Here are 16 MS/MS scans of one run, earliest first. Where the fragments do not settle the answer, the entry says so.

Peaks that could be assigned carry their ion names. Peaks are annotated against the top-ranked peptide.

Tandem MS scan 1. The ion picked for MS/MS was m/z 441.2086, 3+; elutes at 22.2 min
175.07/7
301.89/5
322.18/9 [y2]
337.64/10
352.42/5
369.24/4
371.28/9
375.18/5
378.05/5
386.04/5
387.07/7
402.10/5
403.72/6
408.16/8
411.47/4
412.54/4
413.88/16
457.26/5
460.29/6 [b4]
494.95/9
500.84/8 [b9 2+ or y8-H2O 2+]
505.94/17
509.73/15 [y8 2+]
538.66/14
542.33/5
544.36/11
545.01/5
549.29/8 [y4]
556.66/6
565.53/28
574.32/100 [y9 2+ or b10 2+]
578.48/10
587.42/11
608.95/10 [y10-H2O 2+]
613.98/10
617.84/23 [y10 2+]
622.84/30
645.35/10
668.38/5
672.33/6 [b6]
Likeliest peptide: SSERPDTNLM[+15.9949]R
Estimated confidence: very high
Residues whose order the peaks leave open: S2-E3, P5-D6, N8-L9, M10-R11

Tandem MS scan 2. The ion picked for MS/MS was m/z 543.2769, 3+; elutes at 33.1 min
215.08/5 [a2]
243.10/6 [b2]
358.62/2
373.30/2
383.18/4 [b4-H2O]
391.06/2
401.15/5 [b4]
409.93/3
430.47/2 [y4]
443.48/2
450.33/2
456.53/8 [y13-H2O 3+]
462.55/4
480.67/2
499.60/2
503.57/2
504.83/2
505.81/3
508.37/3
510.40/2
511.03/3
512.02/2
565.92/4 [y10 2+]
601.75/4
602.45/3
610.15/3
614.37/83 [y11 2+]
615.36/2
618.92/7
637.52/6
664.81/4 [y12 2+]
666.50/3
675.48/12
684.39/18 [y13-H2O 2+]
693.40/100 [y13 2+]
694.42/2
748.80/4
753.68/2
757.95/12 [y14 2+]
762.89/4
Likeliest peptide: LEGTPAC[+57.0215]RPSEAALR
Estimated confidence: very high
Residues whose order the peaks leave open: A6-E11, A12-R15

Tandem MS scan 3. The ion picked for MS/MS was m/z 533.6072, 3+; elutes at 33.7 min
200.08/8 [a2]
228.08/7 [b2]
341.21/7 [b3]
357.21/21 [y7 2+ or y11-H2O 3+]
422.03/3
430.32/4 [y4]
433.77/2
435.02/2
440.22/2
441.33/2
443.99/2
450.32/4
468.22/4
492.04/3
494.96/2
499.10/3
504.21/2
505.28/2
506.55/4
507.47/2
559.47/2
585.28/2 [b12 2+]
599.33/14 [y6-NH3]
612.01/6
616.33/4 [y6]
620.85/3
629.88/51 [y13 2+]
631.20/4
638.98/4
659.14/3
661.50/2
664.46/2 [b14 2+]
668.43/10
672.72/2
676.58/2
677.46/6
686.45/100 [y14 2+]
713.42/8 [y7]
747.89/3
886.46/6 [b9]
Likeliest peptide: NLLGDKGSTPGETGPR
Estimated confidence: high
Residues whose order the peaks leave open: N1-L2, G4-T9, G11-E12, T13-G14, P15-R16

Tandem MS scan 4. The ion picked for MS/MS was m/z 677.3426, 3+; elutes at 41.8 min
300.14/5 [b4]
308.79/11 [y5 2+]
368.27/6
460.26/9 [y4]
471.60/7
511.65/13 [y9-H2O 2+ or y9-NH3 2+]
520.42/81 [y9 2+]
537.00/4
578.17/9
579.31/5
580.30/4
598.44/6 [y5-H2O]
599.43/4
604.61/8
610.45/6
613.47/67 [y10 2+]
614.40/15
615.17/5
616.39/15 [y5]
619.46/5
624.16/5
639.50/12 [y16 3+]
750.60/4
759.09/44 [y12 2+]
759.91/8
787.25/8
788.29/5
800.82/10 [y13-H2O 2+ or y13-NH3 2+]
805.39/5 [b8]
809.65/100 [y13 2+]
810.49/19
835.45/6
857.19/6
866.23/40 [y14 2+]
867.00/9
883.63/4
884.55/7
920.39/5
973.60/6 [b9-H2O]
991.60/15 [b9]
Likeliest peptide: GGGQITYKWPPNDRPSTR
Estimated confidence: high
Residues whose order the peaks leave open: G3-Q4, Y7-K8, P10-D13, P15-R18

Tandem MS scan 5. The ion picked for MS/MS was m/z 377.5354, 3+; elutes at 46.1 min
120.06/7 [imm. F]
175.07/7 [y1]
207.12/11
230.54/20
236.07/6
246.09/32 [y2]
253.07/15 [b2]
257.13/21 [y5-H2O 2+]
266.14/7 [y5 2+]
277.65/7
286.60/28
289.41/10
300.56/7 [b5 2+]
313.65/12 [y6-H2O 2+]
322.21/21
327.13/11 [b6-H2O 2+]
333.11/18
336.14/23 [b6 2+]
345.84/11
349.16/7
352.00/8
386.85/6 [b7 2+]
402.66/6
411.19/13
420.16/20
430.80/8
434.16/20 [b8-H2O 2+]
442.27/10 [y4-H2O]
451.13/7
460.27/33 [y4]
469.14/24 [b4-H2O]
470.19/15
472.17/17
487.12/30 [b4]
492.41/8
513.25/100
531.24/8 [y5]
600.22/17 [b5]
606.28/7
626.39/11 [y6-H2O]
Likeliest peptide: DHSFIATIAR
Estimated confidence: very high
Residues whose order the peaks leave open: D1-H2, S3-F4

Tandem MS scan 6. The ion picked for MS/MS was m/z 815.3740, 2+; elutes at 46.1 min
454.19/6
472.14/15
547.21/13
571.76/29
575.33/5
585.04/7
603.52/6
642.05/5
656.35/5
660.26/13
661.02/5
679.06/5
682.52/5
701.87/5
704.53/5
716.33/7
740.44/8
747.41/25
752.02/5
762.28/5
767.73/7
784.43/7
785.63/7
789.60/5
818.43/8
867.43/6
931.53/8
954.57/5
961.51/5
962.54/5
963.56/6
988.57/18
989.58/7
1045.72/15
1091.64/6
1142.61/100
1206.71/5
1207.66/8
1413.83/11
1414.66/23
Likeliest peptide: no peptide assigned

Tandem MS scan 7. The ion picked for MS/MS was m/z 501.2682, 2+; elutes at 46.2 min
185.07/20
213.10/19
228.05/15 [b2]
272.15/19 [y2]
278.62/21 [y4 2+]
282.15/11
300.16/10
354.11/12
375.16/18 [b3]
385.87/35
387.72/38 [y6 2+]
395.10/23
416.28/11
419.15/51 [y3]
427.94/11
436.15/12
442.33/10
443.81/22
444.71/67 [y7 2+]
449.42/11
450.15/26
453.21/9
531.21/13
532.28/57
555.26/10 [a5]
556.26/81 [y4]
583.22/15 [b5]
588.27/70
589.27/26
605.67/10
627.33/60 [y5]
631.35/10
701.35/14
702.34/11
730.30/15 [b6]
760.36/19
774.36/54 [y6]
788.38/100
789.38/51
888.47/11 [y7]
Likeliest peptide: INFAHFPR
Estimated confidence: very high
Residues whose order the peaks leave open: P7-R8

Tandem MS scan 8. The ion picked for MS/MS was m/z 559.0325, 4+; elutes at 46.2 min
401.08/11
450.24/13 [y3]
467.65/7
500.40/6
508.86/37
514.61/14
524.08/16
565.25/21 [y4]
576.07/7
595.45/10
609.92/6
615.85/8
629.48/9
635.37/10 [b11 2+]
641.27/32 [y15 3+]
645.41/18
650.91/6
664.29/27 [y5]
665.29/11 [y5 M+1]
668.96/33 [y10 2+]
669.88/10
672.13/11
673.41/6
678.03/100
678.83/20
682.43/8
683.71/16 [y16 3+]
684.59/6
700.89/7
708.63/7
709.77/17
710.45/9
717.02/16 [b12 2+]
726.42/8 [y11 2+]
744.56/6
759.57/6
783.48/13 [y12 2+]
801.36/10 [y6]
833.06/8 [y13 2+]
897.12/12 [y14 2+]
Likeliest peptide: ALQKKVNDGEWYHVDFQR
Estimated confidence: very high
Residues whose order the peaks leave open: A1-L2, G9-W11, F16-R18

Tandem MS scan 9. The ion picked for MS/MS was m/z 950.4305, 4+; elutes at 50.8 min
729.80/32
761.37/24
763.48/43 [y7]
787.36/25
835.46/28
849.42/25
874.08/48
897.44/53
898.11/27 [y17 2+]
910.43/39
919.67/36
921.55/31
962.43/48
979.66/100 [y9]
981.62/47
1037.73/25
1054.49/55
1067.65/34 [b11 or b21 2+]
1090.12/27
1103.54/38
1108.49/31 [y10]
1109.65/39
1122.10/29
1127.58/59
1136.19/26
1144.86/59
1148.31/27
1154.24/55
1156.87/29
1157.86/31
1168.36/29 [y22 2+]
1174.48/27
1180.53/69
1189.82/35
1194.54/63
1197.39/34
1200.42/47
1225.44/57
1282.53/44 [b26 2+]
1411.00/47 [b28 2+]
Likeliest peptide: SNGPTPELLASSPPDNKSPDEATAADQESEDDLSASR
Estimated confidence: high
Residues whose order the peaks leave open: S1-D15, N16-D20, E21-D26, S29-E30, D31-R37

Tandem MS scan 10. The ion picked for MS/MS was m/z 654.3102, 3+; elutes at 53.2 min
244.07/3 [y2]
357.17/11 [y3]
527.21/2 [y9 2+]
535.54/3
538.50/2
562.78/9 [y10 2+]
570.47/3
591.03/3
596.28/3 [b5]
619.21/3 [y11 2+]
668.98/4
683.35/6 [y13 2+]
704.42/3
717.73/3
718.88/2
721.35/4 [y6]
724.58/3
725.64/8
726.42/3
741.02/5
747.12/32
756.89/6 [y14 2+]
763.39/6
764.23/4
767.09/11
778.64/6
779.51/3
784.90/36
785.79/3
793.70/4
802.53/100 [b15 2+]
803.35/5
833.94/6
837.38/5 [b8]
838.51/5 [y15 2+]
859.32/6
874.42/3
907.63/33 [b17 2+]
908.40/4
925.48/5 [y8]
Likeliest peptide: GDLYM[+15.9949]AGLAQGM[+15.9949]YSNLPK
Estimated confidence: very high
Residues whose order the peaks leave open: G1-L3, A6-G7, G11-M12, Y13-N15

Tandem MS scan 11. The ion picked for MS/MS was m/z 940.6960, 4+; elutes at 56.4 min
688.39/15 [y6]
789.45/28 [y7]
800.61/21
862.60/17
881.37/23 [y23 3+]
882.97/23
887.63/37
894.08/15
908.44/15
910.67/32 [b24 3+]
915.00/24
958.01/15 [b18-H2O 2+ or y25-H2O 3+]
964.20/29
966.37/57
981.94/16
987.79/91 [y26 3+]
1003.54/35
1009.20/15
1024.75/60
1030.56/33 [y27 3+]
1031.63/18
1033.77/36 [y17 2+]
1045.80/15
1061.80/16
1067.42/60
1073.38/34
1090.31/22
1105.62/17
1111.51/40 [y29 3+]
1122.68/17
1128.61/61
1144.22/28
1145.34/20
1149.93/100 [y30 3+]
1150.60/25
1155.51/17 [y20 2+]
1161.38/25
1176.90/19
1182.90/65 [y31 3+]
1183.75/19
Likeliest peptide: LTVDDQQAM[+15.9949]TGQM[+15.9949]AGDHTRLEFHNIETGIITER
Estimated confidence: high
Residues whose order the peaks leave open: L1-T2, D5-Q6, A8-T10, G11-M13, A14-D16, H17-N24, I25-E26, G28-R33

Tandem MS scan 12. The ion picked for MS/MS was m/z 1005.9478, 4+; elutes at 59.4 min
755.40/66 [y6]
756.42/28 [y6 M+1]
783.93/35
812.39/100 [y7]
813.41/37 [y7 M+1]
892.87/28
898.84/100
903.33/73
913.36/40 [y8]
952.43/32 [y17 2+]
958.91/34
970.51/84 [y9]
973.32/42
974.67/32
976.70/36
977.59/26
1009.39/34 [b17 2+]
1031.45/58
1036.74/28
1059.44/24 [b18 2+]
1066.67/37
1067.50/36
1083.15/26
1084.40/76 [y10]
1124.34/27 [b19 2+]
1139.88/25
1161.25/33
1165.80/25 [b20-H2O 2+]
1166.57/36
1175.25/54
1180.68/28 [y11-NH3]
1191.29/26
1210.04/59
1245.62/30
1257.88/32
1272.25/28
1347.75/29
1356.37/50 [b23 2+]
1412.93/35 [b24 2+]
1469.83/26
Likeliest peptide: QM[+15.9949]TPGTQEFYVDYKPTNTETSEM[+15.9949]LLNGTGPC[+57.0215]TYSK
Estimated confidence: high
Residues whose order the peaks leave open: Q1-N17, T20-M23, P30-K35

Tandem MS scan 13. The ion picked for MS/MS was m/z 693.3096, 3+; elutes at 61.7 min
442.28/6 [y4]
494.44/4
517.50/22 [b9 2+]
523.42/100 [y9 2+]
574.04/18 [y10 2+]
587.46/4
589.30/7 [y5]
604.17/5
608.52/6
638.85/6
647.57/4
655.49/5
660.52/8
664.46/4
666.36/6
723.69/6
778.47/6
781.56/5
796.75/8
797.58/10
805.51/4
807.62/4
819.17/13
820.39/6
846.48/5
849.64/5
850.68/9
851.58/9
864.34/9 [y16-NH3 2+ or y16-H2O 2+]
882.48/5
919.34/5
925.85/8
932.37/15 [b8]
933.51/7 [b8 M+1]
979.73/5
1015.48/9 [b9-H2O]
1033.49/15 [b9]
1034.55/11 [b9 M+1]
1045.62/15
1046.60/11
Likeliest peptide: WM[+15.9949]LGAEDLTPEDDM[+15.9949]PIGR
Estimated confidence: high
Residues whose order the peaks leave open: W1-L8, P10-D13, P15-R18

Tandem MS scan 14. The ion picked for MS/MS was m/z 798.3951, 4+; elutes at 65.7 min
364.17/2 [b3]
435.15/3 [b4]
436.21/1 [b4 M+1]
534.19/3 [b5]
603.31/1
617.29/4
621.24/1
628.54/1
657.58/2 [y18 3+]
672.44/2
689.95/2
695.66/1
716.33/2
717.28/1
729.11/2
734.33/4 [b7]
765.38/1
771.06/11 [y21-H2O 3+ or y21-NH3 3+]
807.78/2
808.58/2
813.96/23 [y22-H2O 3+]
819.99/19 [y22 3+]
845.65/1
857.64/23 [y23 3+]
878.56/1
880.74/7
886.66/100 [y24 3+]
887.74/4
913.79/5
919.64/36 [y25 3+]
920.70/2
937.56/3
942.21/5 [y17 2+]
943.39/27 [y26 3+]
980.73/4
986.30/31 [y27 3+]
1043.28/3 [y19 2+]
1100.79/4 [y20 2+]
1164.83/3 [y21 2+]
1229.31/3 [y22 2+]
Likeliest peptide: AYEAVSIEQDDSPSLELGRDHSFIATIAR
Estimated confidence: very high
Residues whose order the peaks leave open: A1-Y2, P13-R29

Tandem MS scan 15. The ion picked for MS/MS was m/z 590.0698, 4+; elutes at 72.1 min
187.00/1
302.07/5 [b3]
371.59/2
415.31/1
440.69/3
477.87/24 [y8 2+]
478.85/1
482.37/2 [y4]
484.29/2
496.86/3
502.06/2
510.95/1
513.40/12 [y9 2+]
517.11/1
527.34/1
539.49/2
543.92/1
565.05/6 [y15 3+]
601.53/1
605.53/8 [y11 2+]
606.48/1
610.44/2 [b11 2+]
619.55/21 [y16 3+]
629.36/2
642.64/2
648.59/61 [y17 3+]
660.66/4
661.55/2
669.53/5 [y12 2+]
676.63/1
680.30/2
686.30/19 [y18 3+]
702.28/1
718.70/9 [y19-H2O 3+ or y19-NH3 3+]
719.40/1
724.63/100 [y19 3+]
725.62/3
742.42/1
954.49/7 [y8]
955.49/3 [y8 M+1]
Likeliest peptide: SVDLSYNKLQALAPDLFHGLR
Estimated confidence: very high
Residues whose order the peaks leave open: S1-V2, N7-L9, P14-F17, H18-R21

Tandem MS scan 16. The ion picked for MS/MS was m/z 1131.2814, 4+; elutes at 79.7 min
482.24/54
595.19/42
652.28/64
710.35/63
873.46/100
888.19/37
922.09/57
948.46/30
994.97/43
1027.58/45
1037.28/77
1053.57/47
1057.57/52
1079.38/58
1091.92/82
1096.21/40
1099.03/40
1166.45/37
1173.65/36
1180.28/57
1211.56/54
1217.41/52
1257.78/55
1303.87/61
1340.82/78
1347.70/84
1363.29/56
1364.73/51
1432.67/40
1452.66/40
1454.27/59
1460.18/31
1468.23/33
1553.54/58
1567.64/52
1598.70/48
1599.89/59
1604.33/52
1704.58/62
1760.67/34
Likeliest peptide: no confident match

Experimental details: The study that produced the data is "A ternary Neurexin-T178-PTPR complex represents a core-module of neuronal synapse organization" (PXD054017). Organisms in this study: Mus musculus and Rattus norvegicus. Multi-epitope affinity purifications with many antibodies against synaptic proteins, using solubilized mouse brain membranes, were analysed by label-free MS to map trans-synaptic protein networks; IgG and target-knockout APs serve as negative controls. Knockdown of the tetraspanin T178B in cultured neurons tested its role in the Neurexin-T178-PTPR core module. Experimental condition: material: brain membrane fraction; treatment: affinity purification with anti-NRX1-3; method: Orbitrap Elite, CID top10. Digestion protease: trypsin. The spectra were recorded with CID fragmentation. Fragment tolerance: 0.5 m/z.